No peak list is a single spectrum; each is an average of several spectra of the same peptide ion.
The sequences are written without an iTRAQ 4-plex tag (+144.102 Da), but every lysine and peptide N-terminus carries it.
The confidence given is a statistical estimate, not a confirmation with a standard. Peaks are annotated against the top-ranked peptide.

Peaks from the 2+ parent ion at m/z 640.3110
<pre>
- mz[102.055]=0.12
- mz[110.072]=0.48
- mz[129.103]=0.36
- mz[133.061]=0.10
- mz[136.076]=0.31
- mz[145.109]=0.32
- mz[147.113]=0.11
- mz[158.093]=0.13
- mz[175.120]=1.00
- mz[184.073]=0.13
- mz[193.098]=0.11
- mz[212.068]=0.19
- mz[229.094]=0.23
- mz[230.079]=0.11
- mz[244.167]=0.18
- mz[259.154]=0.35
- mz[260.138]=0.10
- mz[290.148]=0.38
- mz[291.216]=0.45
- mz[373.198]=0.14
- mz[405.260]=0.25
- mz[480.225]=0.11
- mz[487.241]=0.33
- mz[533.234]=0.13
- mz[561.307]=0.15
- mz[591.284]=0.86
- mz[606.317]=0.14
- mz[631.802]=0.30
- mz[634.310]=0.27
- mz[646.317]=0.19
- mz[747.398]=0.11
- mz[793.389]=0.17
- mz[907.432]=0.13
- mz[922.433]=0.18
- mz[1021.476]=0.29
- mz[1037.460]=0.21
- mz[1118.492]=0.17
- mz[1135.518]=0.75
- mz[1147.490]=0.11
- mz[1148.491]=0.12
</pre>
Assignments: y1 = 175.120 | y2 = 290.148 | y4 = 533.234 | y5 = 646.317 | y6 = 793.389 | y7 = 907.432 | y8 = 1021.476 | b1 = 259.154 | b2 = 373.198 | b3 = 487.241 | b4 = 634.310 | b5 = 747.398 | y1-NH3 = 158.093 | a4 = 606.317 | p-NH3(2+) = 631.802 | immonium E = 102.055 | cleaved tag = 145.109
Top hit: NNNFLNEDR
Probability: 99%
Modified residues: only the fixed ones
Monoisotopic mass: 1278.6075 Da
Bond coverage: 7 of 8

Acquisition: The sample was obtained from Plasmodium falciparum. Peptides were fragmented with HCD.